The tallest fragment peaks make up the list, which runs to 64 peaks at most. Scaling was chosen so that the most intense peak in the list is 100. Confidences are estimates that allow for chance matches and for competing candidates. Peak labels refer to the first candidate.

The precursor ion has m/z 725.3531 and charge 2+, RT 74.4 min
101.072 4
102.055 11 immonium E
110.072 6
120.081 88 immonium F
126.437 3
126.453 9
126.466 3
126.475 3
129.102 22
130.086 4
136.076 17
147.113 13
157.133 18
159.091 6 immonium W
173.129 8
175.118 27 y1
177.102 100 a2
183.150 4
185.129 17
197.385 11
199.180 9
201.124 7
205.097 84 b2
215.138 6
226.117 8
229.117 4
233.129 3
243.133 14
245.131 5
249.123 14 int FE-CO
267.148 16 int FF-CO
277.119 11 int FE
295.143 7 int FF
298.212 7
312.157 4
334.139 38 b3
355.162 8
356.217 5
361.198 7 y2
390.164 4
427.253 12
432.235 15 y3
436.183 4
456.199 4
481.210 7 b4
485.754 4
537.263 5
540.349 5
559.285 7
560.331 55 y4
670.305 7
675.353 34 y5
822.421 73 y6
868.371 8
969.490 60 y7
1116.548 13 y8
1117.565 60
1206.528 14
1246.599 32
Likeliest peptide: GFEFFFDKAWR - high, 99%
Modified residues: none | Precursor error: +2.7 ppm | Backbone bonds with an ion: 9 of 10 | From protein: Uncharacterized protein (SMACR_02671, A0A8S9A356) | Position in protein: 169-179 | Taxon: Sordaria macrospora

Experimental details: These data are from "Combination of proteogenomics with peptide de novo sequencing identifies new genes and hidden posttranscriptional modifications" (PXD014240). Organism of origin: Sordaria macrospora. Sample details: strain: R19027 (wild type); genotype: wild type; genome: PRJNA391581; material: mycelium; time: 7 days; medium: BMM liquid medium; method: trypsin digestion, pH 8. Digestion of the proteins employed trypsin.